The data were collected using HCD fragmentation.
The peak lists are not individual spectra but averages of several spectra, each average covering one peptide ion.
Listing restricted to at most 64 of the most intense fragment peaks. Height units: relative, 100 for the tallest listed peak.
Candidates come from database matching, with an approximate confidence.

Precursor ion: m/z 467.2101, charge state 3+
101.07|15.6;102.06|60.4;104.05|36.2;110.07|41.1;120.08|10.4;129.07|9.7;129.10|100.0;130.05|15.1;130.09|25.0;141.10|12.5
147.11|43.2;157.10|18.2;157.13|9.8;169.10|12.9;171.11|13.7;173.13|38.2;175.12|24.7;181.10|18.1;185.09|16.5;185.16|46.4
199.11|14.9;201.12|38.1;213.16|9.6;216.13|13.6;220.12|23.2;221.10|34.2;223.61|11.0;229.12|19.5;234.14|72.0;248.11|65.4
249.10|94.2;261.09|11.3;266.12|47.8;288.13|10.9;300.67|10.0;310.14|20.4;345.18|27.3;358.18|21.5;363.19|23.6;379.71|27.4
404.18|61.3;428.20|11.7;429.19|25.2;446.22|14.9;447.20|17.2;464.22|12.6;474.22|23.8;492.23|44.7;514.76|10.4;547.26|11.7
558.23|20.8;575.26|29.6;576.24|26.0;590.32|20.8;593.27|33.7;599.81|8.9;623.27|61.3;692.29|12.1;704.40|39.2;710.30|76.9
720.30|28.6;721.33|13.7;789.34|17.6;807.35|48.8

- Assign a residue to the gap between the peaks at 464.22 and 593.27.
  Difference 129.05, in line with glutamate (E) (residue mass 129.04).

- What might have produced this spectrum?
  QHPTEPSMEESK
ID confidence: very strong, 99%
Could also be: n/a

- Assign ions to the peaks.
  m/z 129.10: y1-18
m/z 249.10: b2-17
m/z 710.30: y6
m/z 234.14: y2
m/z 248.11: b2-18
m/z 404.18: y7(2+)
m/z 623.27: y5
m/z 102.06: immonium E
m/z 807.35: y7
m/z 266.12: b2
m/z 492.23: y4
m/z 147.11: y1
m/z 110.07: immonium H
m/z 104.05: immonium M
m/z 593.27: b5
m/z 575.26: b5-18
m/z 345.18: y3-18
m/z 576.24: b5-17
m/z 130.09: y1-17
m/z 474.22: y4-18
m/z 157.10: internal PS-28
m/z 181.10: internal PT-18
m/z 789.34: y7-18
m/z 447.20: b4-17
m/z 185.09: internal PS
m/z 101.07: a1
m/z 446.22: b4-18
m/z 199.11: internal PT
m/z 171.11: internal PT-28
m/z 216.13: y2-18
m/z 464.22: b4
m/z 692.29: y6-18
m/z 261.09: internal ME
m/z 223.61: b4-18(2+)
m/z 288.13: b5-18(2+)

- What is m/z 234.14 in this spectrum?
  mz=234.14; ion=y2; description=the last 2 residues (SK), charge 1+

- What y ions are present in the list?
  y1, y2, y4, y5, y6 and y7.

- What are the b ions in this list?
  b2, b4 and b5.